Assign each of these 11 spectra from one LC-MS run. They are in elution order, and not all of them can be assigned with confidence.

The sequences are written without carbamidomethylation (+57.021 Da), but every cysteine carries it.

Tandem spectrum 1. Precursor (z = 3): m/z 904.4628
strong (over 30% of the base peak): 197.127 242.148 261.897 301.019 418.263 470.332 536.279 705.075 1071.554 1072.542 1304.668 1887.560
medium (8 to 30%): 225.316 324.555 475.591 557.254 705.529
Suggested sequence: AAVLNASMGHIQITTMPAVARDEWK isolated at M+1 - tentative, 60%
Annotation:
  242.148 b3
  536.279 y9^2
  1071.554 y9

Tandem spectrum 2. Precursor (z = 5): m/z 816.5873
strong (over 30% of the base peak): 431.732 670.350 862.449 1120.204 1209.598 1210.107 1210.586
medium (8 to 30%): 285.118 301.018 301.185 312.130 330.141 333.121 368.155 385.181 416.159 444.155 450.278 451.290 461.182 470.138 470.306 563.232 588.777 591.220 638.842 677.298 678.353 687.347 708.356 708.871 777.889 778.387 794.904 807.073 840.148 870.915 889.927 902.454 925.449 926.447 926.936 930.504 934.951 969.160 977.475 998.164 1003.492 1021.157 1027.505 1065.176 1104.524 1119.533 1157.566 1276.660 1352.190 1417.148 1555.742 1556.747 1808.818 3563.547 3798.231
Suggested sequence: GASNMFLYDSSAETGKPLTTHQWYDGTQKPWEFKR isolated at M+2 - good, 90%
Modified residues: none
Residues the ladder does not order: G1-N4, F6-L7, D9-K16, P17-L18, Y24-D25, G26-K29, P30-E32, F33-R35
Annotation:
  312.130 b4-H2O
  330.141 b4
  333.121 internal SNM
  431.732 y6^2
  444.155 b5-NH3
  450.278 y3
  461.182 b5
  591.220 b6-NH3
  638.842 y10^2
  678.353 internal PLTTHQ
  687.347 y11-H2O^2
  777.889 y12^2
  778.387 y12^2 isotope
  862.449 y6
  870.915 y13^2
  926.447 b18-H2O^2
  926.936 b18-NH3^2
  934.951 y14^2
  1003.492 y15^2
  1065.176 y27^3
  1104.524 y17^2
  1119.533 y28^3
  1209.598 y19^2
  1210.107 y19^2 isotope
  1276.660 y10

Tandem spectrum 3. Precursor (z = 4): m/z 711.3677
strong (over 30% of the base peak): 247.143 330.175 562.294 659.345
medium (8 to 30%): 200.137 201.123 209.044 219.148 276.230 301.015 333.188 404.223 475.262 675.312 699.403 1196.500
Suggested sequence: VFVDSDLEHKGNLNLLSMGLPSAAASR isolated at M+1 - tentative, 60%
Annotation:
  201.123 internal LS
  219.148 a2
  247.143 b2
  330.175 y7^2
  333.188 y3
  404.223 y4
  475.262 y5
  562.294 y6
  659.345 y7

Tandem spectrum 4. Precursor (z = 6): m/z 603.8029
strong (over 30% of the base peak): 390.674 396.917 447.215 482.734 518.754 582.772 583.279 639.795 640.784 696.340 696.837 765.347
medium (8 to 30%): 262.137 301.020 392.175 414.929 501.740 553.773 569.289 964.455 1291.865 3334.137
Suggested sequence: HAYHDVGLAAENLVLQATALGLASHQM[+15.9949]AGYHVDK isolated at M+1 - tentative, 60%
Annotation:
  262.137 y2
  390.674 b7^2
  447.215 b8^2
  482.734 b9^2
  582.772 b11^2
  583.279 b11^2 isotope
  639.795 b12^2
  696.340 b13^2
  696.837 b13^2 isotope
  765.347 y14^2
  964.455 b9

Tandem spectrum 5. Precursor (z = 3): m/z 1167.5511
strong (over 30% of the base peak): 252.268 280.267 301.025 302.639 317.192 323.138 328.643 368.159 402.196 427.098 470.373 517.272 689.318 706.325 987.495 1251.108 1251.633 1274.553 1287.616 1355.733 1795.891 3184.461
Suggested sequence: GYFAQAM[+15.9949]AAAPQSGQAHYNYALALNALGDAEAAR isolated at M+2 - tentative, 60%
Annotation:
  317.192 y3
  368.159 b3
  517.272 y5
  689.318 y7
  1251.108 y24^2
  1355.733 y14
  1795.891 y17

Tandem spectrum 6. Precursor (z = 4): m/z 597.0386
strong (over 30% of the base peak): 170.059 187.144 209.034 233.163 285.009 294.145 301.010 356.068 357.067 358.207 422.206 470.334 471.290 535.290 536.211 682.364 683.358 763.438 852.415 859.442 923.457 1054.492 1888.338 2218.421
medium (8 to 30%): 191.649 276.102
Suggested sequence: ADYWMPLRPESDGALFLGAM[+15.9949]K isolated at M+1 - good, 90%
Modified residues: oxidation on M20
Residues the ladder does not order: A1-W4, P6-L15, G18-A19, M20-K21
Annotation:
  276.102 internal GAM[+15.9949]
  294.145 y2
  358.207 y4-CH4SO
  422.206 y4
  471.290 y5-CH4SO
  535.290 y5
  536.211 b4
  682.364 y6
  859.442 y16^2

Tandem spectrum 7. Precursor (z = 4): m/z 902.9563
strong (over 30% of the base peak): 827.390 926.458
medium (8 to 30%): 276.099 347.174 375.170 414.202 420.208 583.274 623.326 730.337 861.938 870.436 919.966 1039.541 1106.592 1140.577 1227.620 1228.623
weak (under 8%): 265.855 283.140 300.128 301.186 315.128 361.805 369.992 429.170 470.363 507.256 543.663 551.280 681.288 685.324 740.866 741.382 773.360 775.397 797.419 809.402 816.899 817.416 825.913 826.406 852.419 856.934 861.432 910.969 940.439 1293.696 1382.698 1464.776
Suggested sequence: M[+15.9949]AGVGGQGVVTGSHILSTAVINAGGESTIVPFYGSEK isolated at M+2 - good, 85%
Modified residues: oxidation on M1
Residues the ladder does not order: M1-G3, G5-V9, V10-A19, I21-E26, G34-K37
Annotation:
  276.099 b3
  300.128 internal GGQG
  315.128 internal AGGE
  347.174 a4
  375.170 b4
  414.202 y7^2
  420.208 y4
  507.256 internal VPFY
  583.274 y5
  681.288 internal PFYGSE
  730.337 y6
  773.360 b9
  775.397 b17-H2O^2
  825.913 b18-H2O^2
  826.406 b18-NH3^2
  827.390 y7
  861.432 b19-H2O^2
  861.938 b19-NH3^2
  870.436 b19^2
  910.969 b20-H2O^2
  919.966 b20^2
  926.458 y8
  1039.541 y9
  1140.577 y10
  1227.620 y11
  1228.623 y11 isotope

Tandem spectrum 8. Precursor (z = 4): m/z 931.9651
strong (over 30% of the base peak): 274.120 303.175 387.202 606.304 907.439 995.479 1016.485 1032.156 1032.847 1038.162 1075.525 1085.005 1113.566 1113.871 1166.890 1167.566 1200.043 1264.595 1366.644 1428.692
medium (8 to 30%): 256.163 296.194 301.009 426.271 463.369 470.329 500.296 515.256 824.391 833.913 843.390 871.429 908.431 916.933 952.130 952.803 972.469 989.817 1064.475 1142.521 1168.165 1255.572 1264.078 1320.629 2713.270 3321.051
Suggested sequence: ILCLLQETLLKDDHGAAWVQGIEENRDGLCTR isolated at M+1 - good, 85%
Modified residues: only the fixed ones
Residues the ladder does not order: I1-C3, L5-E7, T8-L9, G15-A17, W18-D27, G28-R32
Annotation:
  387.202 b3
  500.296 b4
  606.304 y5
  908.431 y15-NH3^2
  916.933 y15^2
  952.130 y25^3
  1016.485 y18^2
  1075.525 y28^3
  1085.005 y19^2
  1142.521 y20^2
  1200.043 y21^2
  1255.572 y22-NH3^2
  1264.078 y22^2
  1320.629 y23^2

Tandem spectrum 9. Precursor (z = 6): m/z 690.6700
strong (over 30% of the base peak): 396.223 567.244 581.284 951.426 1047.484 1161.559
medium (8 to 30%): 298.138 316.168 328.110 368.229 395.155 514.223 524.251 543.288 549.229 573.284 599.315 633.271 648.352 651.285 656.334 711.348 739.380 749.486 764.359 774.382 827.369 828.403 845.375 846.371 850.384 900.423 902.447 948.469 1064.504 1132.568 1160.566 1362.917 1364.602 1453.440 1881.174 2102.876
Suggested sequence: EGPEATPYLPNAIFTTNPFVRPDDYGIPITAQHHDDK isolated at M+2 - tentative, 55%
Annotation:
  298.138 internal PEA
  395.155 b4-H2O
  396.223 internal LPNA
  514.223 y4
  524.251 y9-NH3^2
  543.288 internal PNAIF
  567.244 b6-H2O
  581.284 y10^2
  633.271 y5-H2O
  651.285 y5
  774.382 y20^3
  827.369 b8-H2O
  845.375 b8
  850.384 y7
  951.426 y8
  1047.484 y9-NH3
  1064.504 y9
  1161.559 y10

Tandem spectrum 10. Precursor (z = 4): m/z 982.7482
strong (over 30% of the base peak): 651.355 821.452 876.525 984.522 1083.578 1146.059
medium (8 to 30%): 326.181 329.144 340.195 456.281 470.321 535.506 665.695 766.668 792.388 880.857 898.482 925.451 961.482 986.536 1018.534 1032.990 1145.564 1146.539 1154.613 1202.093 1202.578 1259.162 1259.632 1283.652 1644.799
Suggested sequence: LKDVAAYEQWYQTPHAYPQLLQEAVYGLPELHR isolated at M+1 - good, 85%
Modified residues: none
Residues the ladder does not order: L1-V4, A5-Q9, W10-Y17, P18-Q19, L21-Q22, G27-L28, P29-R33
Annotation:
  326.181 y5^2
  329.144 internal QEA
  456.281 b4
  651.355 y5
  821.452 y7
  984.522 y8
  1018.534 b9
  1032.990 b17^2
  1083.578 y9
  1145.564 b19^2
  1146.059 b19^2 isotope
  1154.613 y10
  1202.093 b20^2
  1283.652 y11

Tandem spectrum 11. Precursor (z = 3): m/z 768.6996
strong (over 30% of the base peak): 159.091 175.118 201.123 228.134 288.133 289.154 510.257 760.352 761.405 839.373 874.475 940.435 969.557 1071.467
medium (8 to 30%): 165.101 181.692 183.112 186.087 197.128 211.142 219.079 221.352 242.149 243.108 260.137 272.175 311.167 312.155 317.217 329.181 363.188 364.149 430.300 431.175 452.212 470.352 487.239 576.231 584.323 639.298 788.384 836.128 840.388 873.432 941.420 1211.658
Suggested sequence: LSEFNITWLQMTAEEFSEK isolated at M+1 - good, 85%
Modified residues: none
Residues the ladder does not order: L1-S2, E3-Q10, A13-E14, S17-K19
Annotation:
  159.091 imm W
  183.112 b2-H2O
  201.123 b2
  312.155 b3-H2O
  329.181 internal NIT
  363.188 y3
  364.149 internal SEF
  431.175 internal TAEE
  510.257 y4
  639.298 y5
  788.384 b7-NH3
  839.373 y7
  940.435 y8
  1071.467 y9

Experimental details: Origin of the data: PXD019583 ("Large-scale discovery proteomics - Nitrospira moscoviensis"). Sample from Nitrospira moscoviensis. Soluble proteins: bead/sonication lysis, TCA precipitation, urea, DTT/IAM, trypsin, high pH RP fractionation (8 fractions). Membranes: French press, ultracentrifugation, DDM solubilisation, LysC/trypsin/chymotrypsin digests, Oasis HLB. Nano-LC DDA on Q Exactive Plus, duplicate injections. Recorded for this sample: run type: fraction series; strain: M-1; genome: NZ_CP011801.1; material: cells; medium: NOB mineral salts medium with nitrite; setting: membrane bioreactor, steady state; extract: soluble protein fraction, high pH reversed-phase fractionated; fraction: high pH fraction 7. The sample was digested using trypsin.